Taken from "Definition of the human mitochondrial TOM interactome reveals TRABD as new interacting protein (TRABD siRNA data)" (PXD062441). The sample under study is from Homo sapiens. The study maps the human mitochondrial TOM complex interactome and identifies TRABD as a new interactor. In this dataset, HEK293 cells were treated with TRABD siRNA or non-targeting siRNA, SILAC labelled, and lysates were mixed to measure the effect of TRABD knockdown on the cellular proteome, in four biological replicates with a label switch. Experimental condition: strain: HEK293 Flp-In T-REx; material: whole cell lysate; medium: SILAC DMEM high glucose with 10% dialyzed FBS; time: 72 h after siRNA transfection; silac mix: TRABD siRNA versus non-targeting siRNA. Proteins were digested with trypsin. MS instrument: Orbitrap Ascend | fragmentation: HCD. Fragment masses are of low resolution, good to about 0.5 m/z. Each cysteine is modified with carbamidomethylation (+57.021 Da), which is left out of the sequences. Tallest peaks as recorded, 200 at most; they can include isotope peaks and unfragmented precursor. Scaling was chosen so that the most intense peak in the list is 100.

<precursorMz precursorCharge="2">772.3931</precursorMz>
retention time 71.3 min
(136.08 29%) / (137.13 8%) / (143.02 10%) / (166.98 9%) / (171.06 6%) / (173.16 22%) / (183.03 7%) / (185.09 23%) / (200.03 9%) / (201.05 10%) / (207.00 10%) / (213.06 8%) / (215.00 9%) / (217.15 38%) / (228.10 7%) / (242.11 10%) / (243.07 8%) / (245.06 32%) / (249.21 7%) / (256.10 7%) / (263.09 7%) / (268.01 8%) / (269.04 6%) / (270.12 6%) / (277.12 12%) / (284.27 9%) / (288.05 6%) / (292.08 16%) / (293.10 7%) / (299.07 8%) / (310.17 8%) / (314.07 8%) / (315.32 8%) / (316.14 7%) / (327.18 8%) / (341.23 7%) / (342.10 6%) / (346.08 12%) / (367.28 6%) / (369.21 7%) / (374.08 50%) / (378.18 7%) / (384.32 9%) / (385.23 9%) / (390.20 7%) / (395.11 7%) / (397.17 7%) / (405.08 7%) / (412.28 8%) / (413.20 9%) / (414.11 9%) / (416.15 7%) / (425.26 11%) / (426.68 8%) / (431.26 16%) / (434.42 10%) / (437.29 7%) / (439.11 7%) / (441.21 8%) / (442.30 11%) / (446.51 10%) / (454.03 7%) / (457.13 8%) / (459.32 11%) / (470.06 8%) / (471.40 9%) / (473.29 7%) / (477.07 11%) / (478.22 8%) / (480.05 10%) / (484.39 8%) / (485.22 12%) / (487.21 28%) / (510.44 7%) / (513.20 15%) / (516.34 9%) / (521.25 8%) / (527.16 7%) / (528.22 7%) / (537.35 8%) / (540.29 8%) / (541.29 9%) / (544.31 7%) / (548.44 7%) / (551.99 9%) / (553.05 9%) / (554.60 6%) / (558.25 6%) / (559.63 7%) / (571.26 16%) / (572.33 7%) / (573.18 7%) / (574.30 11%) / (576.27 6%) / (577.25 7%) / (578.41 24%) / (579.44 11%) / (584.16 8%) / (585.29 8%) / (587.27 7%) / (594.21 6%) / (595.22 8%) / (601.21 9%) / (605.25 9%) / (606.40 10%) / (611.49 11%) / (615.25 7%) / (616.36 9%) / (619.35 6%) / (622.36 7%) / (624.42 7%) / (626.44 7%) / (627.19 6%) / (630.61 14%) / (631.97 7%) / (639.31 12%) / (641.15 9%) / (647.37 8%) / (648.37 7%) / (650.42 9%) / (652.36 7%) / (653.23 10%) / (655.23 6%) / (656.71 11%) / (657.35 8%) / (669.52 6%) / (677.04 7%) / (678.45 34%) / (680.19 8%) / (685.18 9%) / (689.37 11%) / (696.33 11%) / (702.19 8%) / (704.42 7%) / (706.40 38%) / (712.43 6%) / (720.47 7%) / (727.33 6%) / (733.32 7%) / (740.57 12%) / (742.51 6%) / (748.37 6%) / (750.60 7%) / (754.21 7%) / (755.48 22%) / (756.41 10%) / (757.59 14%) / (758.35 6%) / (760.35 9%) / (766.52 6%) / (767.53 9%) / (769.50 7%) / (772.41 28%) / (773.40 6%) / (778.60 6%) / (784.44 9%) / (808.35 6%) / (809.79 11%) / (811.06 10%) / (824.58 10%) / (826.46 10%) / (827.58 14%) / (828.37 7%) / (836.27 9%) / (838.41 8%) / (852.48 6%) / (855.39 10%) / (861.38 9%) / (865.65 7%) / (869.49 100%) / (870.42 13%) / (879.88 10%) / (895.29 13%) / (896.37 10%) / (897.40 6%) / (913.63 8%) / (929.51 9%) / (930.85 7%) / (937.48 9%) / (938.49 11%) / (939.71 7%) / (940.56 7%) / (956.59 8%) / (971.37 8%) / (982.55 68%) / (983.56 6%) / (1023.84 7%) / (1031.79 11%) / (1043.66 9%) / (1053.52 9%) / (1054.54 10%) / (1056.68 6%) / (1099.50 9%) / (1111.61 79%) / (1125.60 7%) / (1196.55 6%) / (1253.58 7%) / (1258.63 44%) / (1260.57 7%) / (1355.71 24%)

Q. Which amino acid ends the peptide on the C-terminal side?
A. The residue is arginine (R).

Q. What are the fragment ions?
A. 136.08 imm Y, 171.06 b2-H2O, 185.09 y1, 284.27 y2, 431.26 y3, 544.31 b5-H2O, 578.41 y4, 579.44 y4 isotope, 647.37 a6, 657.35 b6-H2O, 678.45 y10 2+, 689.37 y5-NH3, 706.40 y5, 838.41 b7, 852.48 y6-NH3, 869.49 y6, 870.42 y6 isotope, 982.55 y7, 983.56 y7 isotope, 1111.61 y8, 1258.63 y9, 1260.57 b10, 1355.71 y10

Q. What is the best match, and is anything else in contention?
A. TSPFELYQFFVR[Label:13C(6)15N(4)] - 0.99

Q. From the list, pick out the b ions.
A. b7 and b10.

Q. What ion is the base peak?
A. The peak at m/z 869.49 comes from y6, that is, the last 6 residues (YQFFVR), charge 1+.

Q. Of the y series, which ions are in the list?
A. y1, y2, y3, y4, y5, y6, y7, y8, y9 and y10.

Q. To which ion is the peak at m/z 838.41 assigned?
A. Ion: b7. m/z: 838.41. Corresponds to the first 7 residues (TSPFELY), charge 1+.